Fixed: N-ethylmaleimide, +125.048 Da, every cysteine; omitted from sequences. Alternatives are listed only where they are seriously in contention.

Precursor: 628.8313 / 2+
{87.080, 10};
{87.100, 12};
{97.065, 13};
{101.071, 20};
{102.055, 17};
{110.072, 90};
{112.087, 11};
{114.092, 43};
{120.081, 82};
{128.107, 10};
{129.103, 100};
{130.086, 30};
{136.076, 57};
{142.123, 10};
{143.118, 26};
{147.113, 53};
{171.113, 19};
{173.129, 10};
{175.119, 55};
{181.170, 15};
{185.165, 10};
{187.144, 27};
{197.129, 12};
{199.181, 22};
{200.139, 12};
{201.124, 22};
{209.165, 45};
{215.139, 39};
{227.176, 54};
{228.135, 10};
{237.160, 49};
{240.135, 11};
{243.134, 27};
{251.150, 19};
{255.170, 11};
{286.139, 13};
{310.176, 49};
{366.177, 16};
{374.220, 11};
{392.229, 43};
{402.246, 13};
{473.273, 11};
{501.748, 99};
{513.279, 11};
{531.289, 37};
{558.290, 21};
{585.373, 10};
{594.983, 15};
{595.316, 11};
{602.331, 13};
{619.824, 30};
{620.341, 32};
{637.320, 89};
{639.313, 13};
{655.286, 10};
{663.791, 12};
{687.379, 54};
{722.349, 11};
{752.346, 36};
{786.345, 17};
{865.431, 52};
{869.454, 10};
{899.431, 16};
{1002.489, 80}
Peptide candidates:
1. (ac)-VLHIDPTEYK | fairly high
Elemental formula: C58H89N13O18
Bonds covered: 7 of 9
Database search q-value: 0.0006
Protein: Coatomer subunit alpha (alphaCOP, O77285)
Protein's organism: Drosophila melanogaster
Labelled peaks: 102.055: imm(E), 110.072: imm(H), 114.092: a1, 129.103: y1-H2O, 130.086: y1-NH3, 136.076: imm(Y), 147.113: y1, 227.176: a2, 237.160: b2-H2O, 251.150: int. LH, 255.170: b2, 310.176: y2, 366.177: int. HID, 374.220: b3-H2O, 392.229: b3, 501.748: y8++, 558.290: y9++, 602.331: b5-H2O, 619.824: precursor-H2O++, 620.341: b5, 637.320: y5, 752.346: y6, 865.431: y7, 1002.489: y8

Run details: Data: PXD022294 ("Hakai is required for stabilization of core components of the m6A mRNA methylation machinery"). Sample: Drosophila melanogaster. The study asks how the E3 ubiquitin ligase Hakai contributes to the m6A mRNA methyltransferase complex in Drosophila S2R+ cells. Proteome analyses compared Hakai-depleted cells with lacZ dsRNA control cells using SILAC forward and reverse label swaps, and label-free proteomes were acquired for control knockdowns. Experimental condition: strain: S2R+; material: cells; genotype: control knockdown (lacZ dsRNA). Cleavage enzyme: trypsin. Acquired on Q Exactive Plus with HCD.